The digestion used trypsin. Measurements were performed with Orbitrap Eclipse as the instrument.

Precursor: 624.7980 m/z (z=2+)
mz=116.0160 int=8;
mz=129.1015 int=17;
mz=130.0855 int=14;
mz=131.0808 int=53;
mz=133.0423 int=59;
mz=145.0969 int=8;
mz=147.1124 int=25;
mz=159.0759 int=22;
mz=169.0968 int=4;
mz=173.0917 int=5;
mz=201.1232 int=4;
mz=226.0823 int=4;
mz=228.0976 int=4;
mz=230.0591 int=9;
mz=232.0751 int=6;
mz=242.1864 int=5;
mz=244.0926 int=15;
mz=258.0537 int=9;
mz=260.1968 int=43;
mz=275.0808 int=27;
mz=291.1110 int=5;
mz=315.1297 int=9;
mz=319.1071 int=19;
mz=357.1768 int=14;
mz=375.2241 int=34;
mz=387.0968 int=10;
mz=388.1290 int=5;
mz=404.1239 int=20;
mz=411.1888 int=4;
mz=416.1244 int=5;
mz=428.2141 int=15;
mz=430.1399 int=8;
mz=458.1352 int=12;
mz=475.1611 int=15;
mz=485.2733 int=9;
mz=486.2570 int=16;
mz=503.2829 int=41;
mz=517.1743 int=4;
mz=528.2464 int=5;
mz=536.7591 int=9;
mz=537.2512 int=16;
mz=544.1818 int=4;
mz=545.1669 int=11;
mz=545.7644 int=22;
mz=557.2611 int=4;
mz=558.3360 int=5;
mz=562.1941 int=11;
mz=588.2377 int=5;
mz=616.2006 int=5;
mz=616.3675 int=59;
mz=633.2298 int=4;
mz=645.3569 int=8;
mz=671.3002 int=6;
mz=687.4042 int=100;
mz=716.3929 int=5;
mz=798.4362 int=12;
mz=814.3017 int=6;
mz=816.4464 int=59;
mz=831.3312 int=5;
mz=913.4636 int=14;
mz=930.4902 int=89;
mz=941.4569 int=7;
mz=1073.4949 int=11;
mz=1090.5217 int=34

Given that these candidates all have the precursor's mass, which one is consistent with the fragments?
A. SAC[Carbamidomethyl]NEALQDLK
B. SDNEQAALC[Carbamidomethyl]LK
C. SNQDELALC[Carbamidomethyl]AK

A, sequence SAC[Carbamidomethyl]NEALQDLK.

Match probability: 99%
Peaks accounted for: 129.1015: y1-H2O | 130.0855: y1-NH3 | 131.0808: a2 | 133.0423: imm. C(cam) | 147.1124: y1 | 159.0759: b2 | 226.0823: internal NE-H2O | 232.0751: internal AC[Carbamidomethyl] | 242.1864: y2-H2O | 244.0926: internal NE | 260.1968: y2 | 275.0808: internal C[Carbamidomethyl]N | 291.1110: a3 | 315.1297: internal NEA | 319.1071: b3 | 357.1768: internal LQD | 375.2241: y3 | 404.1239: internal C[Carbamidomethyl]NE | 416.1244: b4-NH3 | 428.2141: internal NEAL | 475.1611: internal AC[Carbamidomethyl]NE | 485.2733: y4-H2O | 486.2570: y4-NH3 | 503.2829: y4 | 536.7591: y9-H2O^2+ | 537.2512: y9-NH3^2+ | 544.1818: b5-H2O | 545.1669: b5-NH3 | 545.7644: y9^2+ | 562.1941: b5 | 616.2006: b6-NH3 | 616.3675: y5 | 633.2298: b6 | 687.4042: y6 | 798.4362: y7-H2O | 816.4464: y7 | 913.4636: y8-NH3 | 930.4902: y8 | 1073.4949: y9-NH3 | 1090.5217: y9